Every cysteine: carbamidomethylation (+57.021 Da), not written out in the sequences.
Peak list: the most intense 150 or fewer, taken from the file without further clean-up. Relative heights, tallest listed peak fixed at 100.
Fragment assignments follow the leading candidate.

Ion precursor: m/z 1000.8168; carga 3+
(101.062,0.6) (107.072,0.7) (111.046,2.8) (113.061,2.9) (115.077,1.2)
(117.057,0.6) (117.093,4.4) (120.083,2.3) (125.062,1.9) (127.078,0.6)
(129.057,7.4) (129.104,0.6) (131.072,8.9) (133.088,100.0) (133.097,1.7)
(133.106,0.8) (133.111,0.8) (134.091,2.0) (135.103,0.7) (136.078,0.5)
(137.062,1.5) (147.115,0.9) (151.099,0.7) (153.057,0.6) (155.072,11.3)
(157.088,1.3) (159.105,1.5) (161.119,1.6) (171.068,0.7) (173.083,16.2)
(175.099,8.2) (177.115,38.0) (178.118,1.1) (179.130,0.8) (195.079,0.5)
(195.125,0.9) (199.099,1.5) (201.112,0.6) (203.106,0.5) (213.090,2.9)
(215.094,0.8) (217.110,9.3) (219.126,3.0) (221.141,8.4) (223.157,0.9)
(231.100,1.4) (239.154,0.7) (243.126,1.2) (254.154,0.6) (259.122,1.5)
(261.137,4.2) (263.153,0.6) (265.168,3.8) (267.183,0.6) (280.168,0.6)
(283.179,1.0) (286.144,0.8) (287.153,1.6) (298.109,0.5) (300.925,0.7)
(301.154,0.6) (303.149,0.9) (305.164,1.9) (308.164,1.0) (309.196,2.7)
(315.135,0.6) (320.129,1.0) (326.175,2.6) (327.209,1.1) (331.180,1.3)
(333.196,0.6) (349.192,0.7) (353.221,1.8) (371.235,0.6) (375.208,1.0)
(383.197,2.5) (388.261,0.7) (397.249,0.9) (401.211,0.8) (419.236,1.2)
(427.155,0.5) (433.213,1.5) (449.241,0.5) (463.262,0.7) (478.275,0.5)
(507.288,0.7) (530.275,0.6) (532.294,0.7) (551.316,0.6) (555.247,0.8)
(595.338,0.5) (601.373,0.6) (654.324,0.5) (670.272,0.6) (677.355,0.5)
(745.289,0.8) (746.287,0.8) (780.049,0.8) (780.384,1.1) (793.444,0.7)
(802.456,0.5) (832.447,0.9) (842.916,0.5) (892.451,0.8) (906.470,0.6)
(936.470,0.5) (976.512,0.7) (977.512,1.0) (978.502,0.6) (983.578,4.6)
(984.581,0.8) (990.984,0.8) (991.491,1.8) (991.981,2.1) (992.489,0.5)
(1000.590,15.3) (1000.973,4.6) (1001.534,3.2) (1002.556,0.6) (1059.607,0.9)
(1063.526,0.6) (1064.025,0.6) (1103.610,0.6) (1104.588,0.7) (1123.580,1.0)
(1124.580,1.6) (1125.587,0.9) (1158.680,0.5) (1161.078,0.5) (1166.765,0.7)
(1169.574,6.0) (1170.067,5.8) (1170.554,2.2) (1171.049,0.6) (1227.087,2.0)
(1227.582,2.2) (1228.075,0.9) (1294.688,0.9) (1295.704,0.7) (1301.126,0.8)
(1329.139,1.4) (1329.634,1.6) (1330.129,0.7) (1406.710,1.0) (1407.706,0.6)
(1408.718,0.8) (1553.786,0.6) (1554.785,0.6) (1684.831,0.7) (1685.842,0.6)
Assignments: 120.083 [immonium F]; 129.104 [y1-H2O+]; 147.115 [y1+]; 203.106 [a2+]; 213.090 [b2-H2O+]; 231.100 [b2+]; 326.175 [b3-H2O+]; 333.196 [y2+]; 383.197 [b4-H2O+]; 401.211 [b4+]; 530.275 [b5-H2O+]; 532.294 [y4+]; 832.447 [y7+]; 842.916 [y15++]; 892.451 [y16++]; 1002.556 [y9+]; 1063.526 [y19++]; 1064.025 [y19++ isotope]; 1103.610 [y10+]; 1169.574 [y21++]; 1170.067 [y21++ isotope]; 1227.087 [y22++]; 1227.582 [y22++ isotope]; 1228.075 [y22++ 2nd isotope]; 1329.139 [y24++]; 1329.634 [y24++ isotope]; 1330.129 [y24++ 2nd isotope]; 1406.710 [y13+]; 1407.706 [y13+ isotope]; 1408.718 [y13+ 2nd isotope]; 1553.786 [y14+]; 1554.785 [y14+ isotope]; 1684.831 [y15+]; 1685.842 [y15+ isotope]
Top candidate: ETLGFDPDDNIVMFSSETGLGKDQAWK
Reliability: uncertain, 60%
Precursor neutral mass: 2999.429 Da

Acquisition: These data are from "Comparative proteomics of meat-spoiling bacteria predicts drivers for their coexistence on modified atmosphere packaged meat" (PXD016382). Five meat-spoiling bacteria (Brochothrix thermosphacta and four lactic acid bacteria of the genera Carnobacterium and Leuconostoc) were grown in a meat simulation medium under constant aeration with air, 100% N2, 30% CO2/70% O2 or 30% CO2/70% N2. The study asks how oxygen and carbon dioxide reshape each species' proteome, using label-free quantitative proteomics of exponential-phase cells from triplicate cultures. Sample details: material: bacterial cells; medium: meat simulation medium; time: exponential growth phase. For digestion, trypsin was used. Note that the data were acquired on Q Exactive HF-X with HCD fragmentation.